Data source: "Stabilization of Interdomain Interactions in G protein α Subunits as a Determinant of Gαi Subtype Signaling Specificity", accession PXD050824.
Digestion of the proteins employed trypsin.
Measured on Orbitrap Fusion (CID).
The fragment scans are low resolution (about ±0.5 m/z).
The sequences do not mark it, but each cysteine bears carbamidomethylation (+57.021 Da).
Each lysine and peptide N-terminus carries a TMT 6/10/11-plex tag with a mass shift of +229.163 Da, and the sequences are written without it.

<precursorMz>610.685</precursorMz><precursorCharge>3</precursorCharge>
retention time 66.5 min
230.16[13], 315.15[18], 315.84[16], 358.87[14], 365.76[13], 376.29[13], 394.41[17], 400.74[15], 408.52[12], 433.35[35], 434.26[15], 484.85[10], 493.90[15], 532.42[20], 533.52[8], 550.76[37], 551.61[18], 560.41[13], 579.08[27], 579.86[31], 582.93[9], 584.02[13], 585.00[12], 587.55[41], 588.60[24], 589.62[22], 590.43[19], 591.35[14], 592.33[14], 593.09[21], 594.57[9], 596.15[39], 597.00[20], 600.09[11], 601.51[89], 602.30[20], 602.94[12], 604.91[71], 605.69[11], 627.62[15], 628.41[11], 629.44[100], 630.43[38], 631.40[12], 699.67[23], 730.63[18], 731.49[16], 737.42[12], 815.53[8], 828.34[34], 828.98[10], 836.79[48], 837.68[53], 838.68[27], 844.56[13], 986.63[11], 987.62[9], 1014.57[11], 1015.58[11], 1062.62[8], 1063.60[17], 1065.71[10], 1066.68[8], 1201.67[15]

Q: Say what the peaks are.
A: 629.44 y4 | 601.51 b9++ | 604.91 p-H2O+++ | 630.43 y4 iso1 | 550.76 b8++ | 433.35 y2 | 699.67 b11++ | 532.42 y3 | 730.63 y5 | 400.74 b5++ | 1201.67 b9 | 493.90 b7++ | 365.76 y5++ | 376.29 y1 | 844.56 y6 | 986.63 b7 | 484.85 b7-H2O++ | 533.52 y3 iso1

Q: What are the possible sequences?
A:
1. RSPTESVNTPVGK (confident, 99%)